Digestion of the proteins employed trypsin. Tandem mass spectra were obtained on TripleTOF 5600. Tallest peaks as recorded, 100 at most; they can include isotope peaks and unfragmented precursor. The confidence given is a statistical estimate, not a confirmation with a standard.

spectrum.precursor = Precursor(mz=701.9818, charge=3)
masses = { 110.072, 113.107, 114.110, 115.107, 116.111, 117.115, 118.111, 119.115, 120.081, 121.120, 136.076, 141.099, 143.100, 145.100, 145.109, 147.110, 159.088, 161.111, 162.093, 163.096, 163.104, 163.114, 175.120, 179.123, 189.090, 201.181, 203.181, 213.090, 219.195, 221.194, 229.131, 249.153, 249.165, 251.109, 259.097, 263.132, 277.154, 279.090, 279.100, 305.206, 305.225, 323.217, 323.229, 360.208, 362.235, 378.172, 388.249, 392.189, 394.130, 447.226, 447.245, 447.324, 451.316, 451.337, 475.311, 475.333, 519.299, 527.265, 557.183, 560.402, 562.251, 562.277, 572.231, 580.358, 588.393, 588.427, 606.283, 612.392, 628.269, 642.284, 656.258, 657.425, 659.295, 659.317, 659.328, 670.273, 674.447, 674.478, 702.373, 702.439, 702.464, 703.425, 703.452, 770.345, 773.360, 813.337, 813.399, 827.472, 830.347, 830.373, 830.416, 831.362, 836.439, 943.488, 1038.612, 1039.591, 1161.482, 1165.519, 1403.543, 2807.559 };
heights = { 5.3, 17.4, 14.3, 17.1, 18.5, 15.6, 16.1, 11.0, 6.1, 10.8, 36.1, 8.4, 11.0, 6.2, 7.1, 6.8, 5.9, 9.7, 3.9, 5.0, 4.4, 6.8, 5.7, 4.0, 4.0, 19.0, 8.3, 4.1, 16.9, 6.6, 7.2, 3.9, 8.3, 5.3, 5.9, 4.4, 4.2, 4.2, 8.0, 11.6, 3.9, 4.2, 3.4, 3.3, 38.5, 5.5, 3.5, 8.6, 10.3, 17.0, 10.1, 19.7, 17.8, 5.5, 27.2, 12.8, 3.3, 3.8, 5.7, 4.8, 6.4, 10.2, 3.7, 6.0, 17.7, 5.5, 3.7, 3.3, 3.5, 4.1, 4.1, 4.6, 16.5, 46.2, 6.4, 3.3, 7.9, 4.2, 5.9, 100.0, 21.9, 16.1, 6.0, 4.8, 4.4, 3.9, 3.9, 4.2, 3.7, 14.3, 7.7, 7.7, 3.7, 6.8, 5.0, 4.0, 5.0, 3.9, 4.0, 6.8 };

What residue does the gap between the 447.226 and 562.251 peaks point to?
With a residue mass of 115.027, aspartate (D) matches the gap of 115.025.

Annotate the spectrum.
175.120 is y1, 447.226 is y4, 562.251 is y5, 659.317 is y6, 773.360 is y7, 830.373 is y8, 277.154 is b2, 392.189 is b3, 670.273 is b5, 1161.482 is b9, 229.131 is y2-NH3, 642.284 is y6-NH3, 378.172 is y7-H2O²⁺, 813.337 is y8-NH3, 659.295 is y12-H2O²⁺, 249.165 is a2, 136.076 is Imm-Y, 113.107 is reporter, 114.110 is reporter, 115.107 is reporter, 116.111 is reporter, 117.115 is reporter, 118.111 is reporter, 119.115 is reporter, 121.120 is reporter

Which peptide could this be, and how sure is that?
IYDYDVYNDLGNPDSNAR 99%